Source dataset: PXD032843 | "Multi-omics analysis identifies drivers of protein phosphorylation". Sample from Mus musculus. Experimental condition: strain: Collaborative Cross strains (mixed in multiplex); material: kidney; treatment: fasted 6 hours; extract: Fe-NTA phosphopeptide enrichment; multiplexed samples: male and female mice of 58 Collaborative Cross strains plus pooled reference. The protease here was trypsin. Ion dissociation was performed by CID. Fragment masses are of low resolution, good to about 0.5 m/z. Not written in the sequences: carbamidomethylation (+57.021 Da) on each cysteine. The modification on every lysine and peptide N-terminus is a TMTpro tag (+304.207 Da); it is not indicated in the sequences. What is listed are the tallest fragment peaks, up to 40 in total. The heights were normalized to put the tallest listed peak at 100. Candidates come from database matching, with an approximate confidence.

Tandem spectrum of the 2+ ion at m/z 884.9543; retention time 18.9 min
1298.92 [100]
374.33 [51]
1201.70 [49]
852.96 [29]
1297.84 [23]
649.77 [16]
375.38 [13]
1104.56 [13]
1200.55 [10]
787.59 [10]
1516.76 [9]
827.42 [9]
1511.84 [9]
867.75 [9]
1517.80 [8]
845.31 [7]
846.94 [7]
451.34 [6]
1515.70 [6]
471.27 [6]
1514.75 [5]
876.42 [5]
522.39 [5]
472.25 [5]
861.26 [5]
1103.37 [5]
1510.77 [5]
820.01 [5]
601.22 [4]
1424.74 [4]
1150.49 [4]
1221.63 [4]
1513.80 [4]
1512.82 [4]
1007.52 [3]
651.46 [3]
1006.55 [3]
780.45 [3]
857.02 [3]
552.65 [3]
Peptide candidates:
* S[Phospho]PPPPEEEAK - 0.99
Modified residues: phosphorylation on S1
Calculated monoisotopic mass: 1767.8941 Da
Error: -0.0 ppm
Intensity explained: 17%
Ions assigned: 451.34: y1, 522.39: y2, 651.46: y3, 780.45: y4, 1006.55: y6, 1200.55: y8, 1297.84: y9, 649.77: y9++, 472.25: b1, 471.27: b2-H3PO4